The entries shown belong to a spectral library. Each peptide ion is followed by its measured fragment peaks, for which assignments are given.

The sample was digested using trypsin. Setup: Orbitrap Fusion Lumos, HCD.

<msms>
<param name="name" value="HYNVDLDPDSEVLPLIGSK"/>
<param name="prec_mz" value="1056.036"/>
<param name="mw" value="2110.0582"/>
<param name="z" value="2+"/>
<productMz>614.389 857.380 301.130 1254.697 273.135 291.167 110.072 514.242 629.270 404.252 136.076 1497.686 742.354 727.473 397.163 415.174 129.103 173.452 1369.724 201.124 1047.531 183.150 211.145 175.119 147.113 1385.607 278.115 1384.605 229.119 324.229 120.081 486.247 1042.615 1285.542 826.541 1069.463 234.146 1047.030 1415.747 692.807</productMz>
<ab>1.00 0.68 0.62 0.49 0.34 0.33 0.28 0.24 0.23 0.21 0.20 0.19 0.19 0.19 0.18 0.16 0.16 0.15 0.13 0.12 0.12 0.12 0.11 0.10 0.10 0.10 0.09 0.08 0.08 0.08 0.08 0.08 0.08 0.07 0.07 0.07 0.07 0.06 0.06 0.06</ab>
<assignment>"y6+" "b7+" "b2+" "y12+" "a2+" "y3+" "immonium H" "b4+" "b5+" "y4+" "immonium Y" "b13+" "b6+" "y7+" "b3-H2O+" "b3+" "y1-H2O+" "" "y13+" "internal DL-CO" "prec-NH3++" "internal LP-CO" "internal LP" "" "y1+" "b12+ isotope" "internal YN" "b12+" "internal DL" "internal LPL" "" "a4+" "y10+" "b11+" "y8+" "b9+" "y2+" "prec-H2O++" "" "b12++"</assignment>
</msms>
Match confidence: 0.99

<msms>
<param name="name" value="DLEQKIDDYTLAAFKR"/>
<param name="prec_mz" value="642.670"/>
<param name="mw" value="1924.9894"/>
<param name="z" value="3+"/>
<productMz>592.358 201.124 136.076 753.391 705.442 521.321 120.081 652.343 884.431 129.103 496.253 957.453 806.490 229.119 185.165 175.120 450.284 341.147 849.949 240.135 733.385 296.683 637.002 353.225 849.448 1203.553 846.469 720.897 440.215 856.467 657.351 187.145 1221.564 215.140 147.113 913.442 776.419 358.162 602.281 1120.516</productMz>
<ab>1.00 0.88 0.68 0.57 0.57 0.56 0.47 0.40 0.37 0.34 0.30 0.29 0.26 0.25 0.25 0.25 0.23 0.22 0.20 0.20 0.19 0.18 0.18 0.17 0.17 0.16 0.16 0.15 0.14 0.14 0.14 0.14 0.13 0.13 0.12 0.12 0.12 0.12 0.11 0.11</ab>
<assignment>"y5+" "a2+" "immonium Y" "" "y6+" "y4+" "immonium F" "" "" "" "" "b8+" "y7+" "b2+" "" "y1+" "y3+" "" "y14++ isotope" "" "" "y5++" "prec-NH3+++" "y6++" "y14++" "b10-H2O+" "" "y12++" "" "" "" "internal TL-CO" "b10+" "internal TL" "" "" "y13-NH3++" "b3+" "b10-H2O++" "b9+"</assignment>
</msms>
Match confidence: 0.99

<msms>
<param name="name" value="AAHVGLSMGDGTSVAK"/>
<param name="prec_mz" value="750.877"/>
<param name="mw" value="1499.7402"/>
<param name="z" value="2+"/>
<productMz>280.141 129.103 1122.549 110.072 136.076 379.210 147.113 159.092 952.444 752.872 175.119 218.151 680.344 679.843 240.135 1221.613 562.321 228.135 517.311 436.231 112.051 315.204 258.109 1118.547 262.131 632.338 559.778 237.135 734.367 120.081 130.087 278.115 1009.016 117.103 549.317 257.125 673.349 192.077 950.367 351.215</productMz>
<ab>1.00 0.51 0.41 0.36 0.25 0.25 0.24 0.20 0.20 0.19 0.19 0.19 0.19 0.18 0.17 0.16 0.16 0.15 0.15 0.15 0.14 0.13 0.13 0.13 0.12 0.12 0.12 0.12 0.12 0.11 0.11 0.11 0.11 0.11 0.11 0.11 0.11 0.11 0.10 0.10</ab>
<assignment>"b3+" "y1-H2O+" "y12+" "immonium H" "" "b4+" "y1+" "" "y10+" "" "" "y2+" "y14++ isotope" "y14++" "" "y13+" "y6+" "" "" "b5+" "" "" "" "" "b3-H2O+" "" "" "internal HV" "y8+" "" "y1-NH3+" "" "" "" "b6+" "" "" "" "" "a4+"</assignment>
</msms>
Match confidence: 0.99

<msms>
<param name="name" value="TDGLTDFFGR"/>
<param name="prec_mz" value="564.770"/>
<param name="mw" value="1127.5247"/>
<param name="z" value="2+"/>
<productMz>86.097 199.181 529.347 675.384 742.354 120.081 136.076 274.104 129.103 227.176 217.083 903.495 912.460 175.120 641.306 185.165 526.279 84.045 201.124 215.140 189.088 643.372 487.227 233.166 722.408 157.134 197.129 143.118 229.119 341.183 171.077 84.081 790.411 110.072 147.113 129.066 359.194 101.071 104.053 102.055</productMz>
<ab>1.00 0.57 0.51 0.51 0.46 0.42 0.35 0.31 0.29 0.26 0.23 0.21 0.20 0.20 0.17 0.16 0.14 0.14 0.14 0.13 0.12 0.12 0.11 0.11 0.11 0.11 0.11 0.10 0.10 0.10 0.10 0.09 0.09 0.09 0.09 0.09 0.08 0.08 0.08 0.07</ab>
<assignment>"immonium L/I" "" "" "" "y6+" "immonium F" "" "b3+" "" "" "b2+" "" "y8+" "y1+" "y5+" "" "y4+" "" "" "" "a2+" "" "" "" "" "" "" "" "" "" "" "" "" "" "" "" "" "" "" ""</assignment>
</msms>
Match confidence: 0.99

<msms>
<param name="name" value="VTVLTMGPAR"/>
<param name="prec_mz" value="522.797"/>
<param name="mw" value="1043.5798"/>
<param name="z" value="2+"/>
<productMz>120.081 86.097 632.321 282.182 745.404 173.129 201.124 129.103 897.375 400.232 636.279 844.473 531.273 183.114 136.076 147.113 185.166 279.135 205.098 175.120 177.103 84.081 507.236 333.193 84.045 613.278 840.354 87.056 130.087 749.363 128.108 496.257 217.138 213.161 102.055 215.140 200.140 159.092 101.071 143.118</productMz>
<ab>1.00 0.62 0.33 0.25 0.24 0.21 0.19 0.17 0.17 0.16 0.16 0.16 0.14 0.14 0.13 0.12 0.11 0.10 0.10 0.09 0.09 0.09 0.08 0.08 0.08 0.08 0.08 0.06 0.06 0.06 0.05 0.05 0.05 0.05 0.05 0.05 0.05 0.04 0.04 0.04</ab>
<assignment>"" "immonium L/I" "y6+" "b3-H2O+" "y7+" "a2+" "b2+" "" "" "y4+" "" "y8+" "y5+" "b2-H2O+" "" "" "internal VL-CO" "" "" "y1+" "" "" "" "" "" "" "" "" "" "" "" "" "" "internal VL" "" "internal LT" "" "" "" ""</assignment>
</msms>
Match confidence: 0.99